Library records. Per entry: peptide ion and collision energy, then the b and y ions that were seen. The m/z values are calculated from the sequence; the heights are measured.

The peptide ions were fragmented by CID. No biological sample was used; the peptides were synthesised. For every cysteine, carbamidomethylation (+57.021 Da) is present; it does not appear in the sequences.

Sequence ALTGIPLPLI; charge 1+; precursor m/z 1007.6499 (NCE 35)
```text
286.176, 1 <b_3>
342.239, 29 <y_3>
343.198, 2 <b_4>
455.323, 2 <y_4>
456.282, 7 <b_5>
552.376, 100 <y_5>
553.334, 15 <b_6>
665.460, 2 <y_6>
666.419, 40 <b_7>
722.481, 3 <y_7>
763.471, 5 <b_8>
823.529, 6 <y_8>
876.555, 15 <b_9>
936.613, 1 <y_9>
```

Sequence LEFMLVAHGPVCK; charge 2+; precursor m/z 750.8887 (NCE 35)
```text
243.134, 4 <b_2>
307.143, 10 <y_2>
349.176, 1 <y_6++>
384.695, 2 <y_7++>
390.202, 12 <b_3>
406.212, 1 <y_3>
434.229, 1 <y_8++>
471.249, 3 <b_8++>
490.771, 6 <y_9++>
499.760, 6 <b_9++>
503.265, 18 <y_4>
521.243, 10 <b_4>
548.286, 3 <b_10++>
556.291, 6 <y_10++>
560.286, 48 <y_5>
597.821, 3 <b_11++>
629.825, 52 <y_11++>
634.327, 14 <b_5>
677.836, 11 <b_12++>
697.345, 61 <y_6>
733.395, 100 <b_6>
768.382, 63 <y_7>
804.432, 15 <b_7>
867.451, 45 <y_8>
941.491, 40 <b_8>
980.535, 26 <y_9>
998.513, 17 <b_9>
1095.566, 2 <b_10>
1111.575, 9 <y_10>
1194.634, 24 <b_11>
1258.644, 6 <y_11>
1354.665, 10 <b_12>
1387.686, 1 <y_12>
```

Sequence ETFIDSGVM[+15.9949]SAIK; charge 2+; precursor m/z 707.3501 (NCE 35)
```text
231.098, 1 <b_2>
260.197, 4 <y_2>
331.234, 2 <y_3>
361.199, 2 <y_7++>
378.166, 8 <b_3>
404.715, 1 <y_8++>
418.266, 11 <y_4>
462.229, 1 <y_9++>
491.250, 7 <b_4>
518.771, 5 <y_10++>
565.301, 23 <y_5>
592.305, 21 <y_11++>
606.277, 6 <b_5>
642.829, 2 <y_12++>
664.370, 9 <y_6>
693.309, 4 <b_6>
721.391, 29 <y_7>
750.330, 2 <b_7>
808.423, 43 <y_8>
849.399, 5 <b_8>
923.450, 100 <y_9>
996.434, 4 <b_9>
1036.534, 21 <y_10>
1083.466, 1 <b_10>
1154.503, 3 <b_11>
1183.603, 7 <y_11>
1267.588, 7 <b_12>
1284.650, 1 <y_12>
```

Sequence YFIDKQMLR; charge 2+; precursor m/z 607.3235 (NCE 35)
```text
175.119, 2 <y_1>
274.155, 1 <y_4++>
288.203, 4 <y_2>
311.139, 49 <b_2>
334.176, 1 <b_5++>
338.202, 10 <y_5++>
395.716, 6 <y_6++>
398.205, 1 <b_6++>
419.243, 16 <y_3>
424.223, 6 <b_3>
452.258, 87 <y_7++>
463.726, 1 <b_7++>
520.268, 1 <b_8++>
525.792, 60 <y_8++>
539.250, 21 <b_4>
547.302, 49 <y_4>
667.345, 4 <b_5>
675.397, 66 <y_5>
790.424, 99 <y_6>
795.404, 9 <b_6>
903.508, 100 <y_7>
926.444, 5 <b_7>
1039.528, 12 <b_8>
1050.576, 3 <y_8>
```

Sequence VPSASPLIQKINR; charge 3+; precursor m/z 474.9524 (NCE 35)
```text
175.119, 1 <y_1>
197.128, 5 <b_2>
201.627, 1 <y_3++>
265.674, 1 <y_4++>
284.160, 1 <b_3>
289.162, 1 <y_2>
329.703, 1 <y_5++>
355.198, 1 <b_4>
386.245, 1 <y_6++>
402.246, 1 <y_3>
442.230, 100 <b_5>
491.314, 3 <y_8++>
511.306, 1 <b_10++>
530.341, 1 <y_4>
534.830, 3 <y_9++>
539.282, 1 <b_6>
567.848, 1 <b_11++>
570.348, 4 <y_10++>
613.864, 23 <y_11++>
624.869, 1 <b_12++>
652.366, 1 <b_7>
658.399, 1 <y_5>
662.391, 17 <y_12++>
765.451, 1 <b_8>
771.484, 1 <y_6>
884.568, 1 <y_7>
893.509, 1 <b_9>
981.620, 1 <y_8>
1021.604, 1 <b_10>
1068.652, 1 <y_9>
1139.690, 1 <y_10>
```

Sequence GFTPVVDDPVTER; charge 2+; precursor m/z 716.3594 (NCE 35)
```text
205.097, 1 <b_2>
304.162, 1 <y_2>
306.145, 4 <b_3>
403.198, 1 <b_4>
405.209, 1 <y_3>
416.196, 1 <y_7++>
465.730, 1 <y_8++>
502.266, 2 <b_5>
504.278, 1 <y_4>
563.791, 100 <y_10++>
601.330, 16 <y_5>
601.334, 16 <b_6>
614.314, 22 <y_11++>
716.357, 1 <y_6>
716.361, 1 <b_7>
831.384, 16 <y_7>
831.388, 16 <b_8>
928.441, 1 <b_9>
930.453, 11 <y_8>
1027.510, 1 <b_10>
1029.521, 3 <y_9>
1126.574, 13 <y_10>
1128.557, 1 <b_11>
1227.622, 1 <y_11>
1257.600, 1 <b_12>
```

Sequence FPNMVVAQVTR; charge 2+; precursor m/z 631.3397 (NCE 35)
```text
245.128, 6 <b_2>
276.167, 6 <y_2>
337.203, 1 <y_6++>
359.171, 7 <b_3>
375.235, 7 <y_3>
386.737, 1 <y_7++>
452.258, 1 <y_8++>
490.212, 14 <b_4>
503.294, 16 <y_4>
509.279, 1 <y_9++>
557.805, 53 <y_10++>
574.331, 49 <y_5>
589.280, 23 <b_5>
673.399, 100 <y_6>
688.349, 15 <b_6>
759.386, 5 <b_7>
772.468, 66 <y_7>
887.444, 3 <b_8>
903.508, 22 <y_8>
986.513, 4 <b_9>
1017.551, 33 <y_9>
1087.560, 2 <b_10>
1114.604, 2 <y_10>
```

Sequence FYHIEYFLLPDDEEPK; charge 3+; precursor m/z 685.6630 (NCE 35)
```text
244.166, 2 <y_2>
281.145, 1 <b_4++>
309.142, 1 <y_5++>
311.139, 1 <b_2>
366.656, 1 <y_6++>
373.208, 1 <y_3>
415.182, 33 <y_7++>
427.198, 1 <b_6++>
448.198, 1 <b_3>
471.724, 12 <y_8++>
500.732, 1 <b_7++>
502.251, 1 <y_4>
528.266, 1 <y_9++>
557.274, 13 <b_8++>
561.282, 1 <b_4>
601.801, 1 <y_10++>
613.816, 100 <b_9++>
617.278, 1 <y_5>
662.342, 1 <b_10++>
690.325, 1 <b_5>
719.856, 1 <b_11++>
732.305, 3 <y_6>
777.369, 1 <b_12++>
804.396, 1 <y_13++>
829.357, 82 <y_7>
841.891, 1 <b_13++>
853.388, 1 <b_6>
906.412, 4 <b_14++>
942.441, 6 <y_8>
954.938, 1 <b_15++>
1000.456, 2 <b_7>
1055.526, 1 <y_9>
1113.540, 17 <b_8>
1202.594, 1 <y_10>
1226.625, 11 <b_9>
1438.704, 1 <b_11>
```